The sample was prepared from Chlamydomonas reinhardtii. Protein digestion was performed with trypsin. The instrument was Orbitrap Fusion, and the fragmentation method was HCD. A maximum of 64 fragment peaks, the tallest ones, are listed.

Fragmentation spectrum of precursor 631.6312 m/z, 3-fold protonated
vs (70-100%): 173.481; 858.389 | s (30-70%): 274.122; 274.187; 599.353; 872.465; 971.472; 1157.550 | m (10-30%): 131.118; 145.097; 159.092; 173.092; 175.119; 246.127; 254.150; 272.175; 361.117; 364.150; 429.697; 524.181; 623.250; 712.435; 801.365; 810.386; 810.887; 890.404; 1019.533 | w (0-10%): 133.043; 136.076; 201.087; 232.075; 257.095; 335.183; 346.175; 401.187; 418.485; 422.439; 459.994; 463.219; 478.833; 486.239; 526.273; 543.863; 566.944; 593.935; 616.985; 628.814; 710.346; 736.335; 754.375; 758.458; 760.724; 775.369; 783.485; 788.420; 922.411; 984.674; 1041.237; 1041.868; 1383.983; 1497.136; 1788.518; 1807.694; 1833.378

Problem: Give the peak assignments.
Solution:
y1	175.119
y2	274.187
y4	526.273
y7	801.365
y7^2	401.187
y8	858.389
y8^2	429.697
y9	971.472
y9^2	486.239
y10	1157.550
y11^2	628.814
y12^2	710.346
y14^2	810.386
y15^2	890.404
y15^3	593.935
b2	274.122
b6	736.335
b7	922.411
a2	246.127
AE-CO internal	173.092
AE internal	201.087
C(+57.02)A internal	232.075
C(+57.02)AE internal	361.117
AEY internal	364.150
AEYV internal	463.219
C(+57.02)AEY internal	524.181
immonium C(cam)	133.043
immonium Y	136.076
immonium W	159.092
y14^2 isotope	810.887

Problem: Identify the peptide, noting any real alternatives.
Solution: IC(+57.02)AEYVWIGGSMHDVR
Match confidence: almost certain, 99%